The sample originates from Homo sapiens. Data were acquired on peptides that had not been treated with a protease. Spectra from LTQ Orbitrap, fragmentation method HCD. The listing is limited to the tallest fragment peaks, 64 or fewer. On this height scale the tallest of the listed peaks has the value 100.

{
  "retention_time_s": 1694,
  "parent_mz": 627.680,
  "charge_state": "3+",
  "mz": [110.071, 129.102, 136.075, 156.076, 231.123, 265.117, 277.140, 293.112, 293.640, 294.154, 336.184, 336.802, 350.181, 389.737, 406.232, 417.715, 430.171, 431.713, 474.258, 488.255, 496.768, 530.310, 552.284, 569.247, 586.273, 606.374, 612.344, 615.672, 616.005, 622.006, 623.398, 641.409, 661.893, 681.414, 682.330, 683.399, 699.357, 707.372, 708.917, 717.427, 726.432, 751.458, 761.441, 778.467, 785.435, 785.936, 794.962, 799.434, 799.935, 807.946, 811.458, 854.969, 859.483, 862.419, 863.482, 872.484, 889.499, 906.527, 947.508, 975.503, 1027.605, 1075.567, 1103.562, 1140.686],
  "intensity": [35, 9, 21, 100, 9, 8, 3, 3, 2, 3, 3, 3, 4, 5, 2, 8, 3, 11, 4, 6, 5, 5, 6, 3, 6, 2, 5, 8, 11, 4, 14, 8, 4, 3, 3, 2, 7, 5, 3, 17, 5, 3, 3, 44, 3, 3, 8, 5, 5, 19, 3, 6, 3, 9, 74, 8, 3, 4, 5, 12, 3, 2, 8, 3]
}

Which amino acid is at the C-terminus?
Histidine, symbol H.

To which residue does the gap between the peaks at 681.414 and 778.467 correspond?
The gap comes to 97.053. The residue that fits is proline (P), residue mass 97.053.

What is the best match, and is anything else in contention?
- YEHRIYLQPGRLAKH [0.99]

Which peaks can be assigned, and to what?
ion	m/z
y1	156.076
y6	681.414
y7	778.467
y7^2	389.737
y8	906.527
y12^2	726.432
y13^2	794.962
y13^3	530.310
y14^2	859.483
b2	293.112
b3	430.171
b4	586.273
b4^2	293.640
b5	699.357
b5^2	350.181
b6	862.419
b6^2	431.713
b7	975.503
b7^2	488.255
b8	1103.562
b8^2	552.284
b11^2	707.372
b13^2	799.434
b14^2	863.482
y7-17	761.441
y8-17	889.499
b4-17	569.247
b5-17	682.330
b14-17^2	854.969
a2	265.117
a7	947.508
a8	1075.567
precursor-17^3	622.006
int PGRLAK	623.398
imm H	110.071
imm Y	136.075
b13^2 13C	799.935